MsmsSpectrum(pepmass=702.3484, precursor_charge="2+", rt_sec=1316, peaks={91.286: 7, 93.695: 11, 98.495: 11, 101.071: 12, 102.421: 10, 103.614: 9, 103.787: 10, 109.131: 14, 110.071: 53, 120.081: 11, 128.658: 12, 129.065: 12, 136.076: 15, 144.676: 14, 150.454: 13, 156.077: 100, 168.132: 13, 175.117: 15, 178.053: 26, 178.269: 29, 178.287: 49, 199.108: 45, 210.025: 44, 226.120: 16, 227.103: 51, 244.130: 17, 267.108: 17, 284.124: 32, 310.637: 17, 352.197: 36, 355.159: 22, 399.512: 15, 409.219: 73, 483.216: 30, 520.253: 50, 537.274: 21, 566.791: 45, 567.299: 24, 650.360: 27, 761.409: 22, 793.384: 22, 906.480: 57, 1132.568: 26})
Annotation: 156.077 (y1 +H) | 352.197 (y3 +PV) | 409.219 (y4 +G) | 537.274 (y5 +Q) | 650.360 (y6 +L) | 906.480 (y9 +GAQ) | 1132.568 (y11 +PE) | 566.791 (y11^2+) | 520.253 (y5-17) | 244.130 (a3) | 129.065 (internal-GA) | 199.108 (internal-PE-28) | 227.103 (internal-PE) | 284.124 (internal-PEG) | 355.159 (internal-PEGA) | 483.216 (internal-PEGAQ) | 101.071 (imm. Q) | 110.071 (imm. H)
Candidate: DGVPEGAQLQGPVH, 0.99
Mods: none
Formula: C60H94N18O21
Theoretical neutral mass: 1402.6841 Da
Mass error: -1.3 ppm
Intensity explained: 61%
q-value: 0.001
From protein: Y-box-binding protein 3 (YBX3, P16989)
Observed mass: 1402.682 Da
Peptide ends: one end was not made by the enzyme

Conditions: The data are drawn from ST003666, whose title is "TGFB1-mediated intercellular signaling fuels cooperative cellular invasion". Organism(s): Homo sapiens. Conditioned media from leader and follower cultures; label-free LC-MS/MS proteomics on Orbitrap Fusion Lumos, searched against human UniProtKB/Swiss-Prot. Recorded for this sample: material: conditioned medium; strain: leader subpopulation. Protease for the digest: trypsin. Acquired on Thermo Orbitrap Fusion Lumos Tribrid with HCD.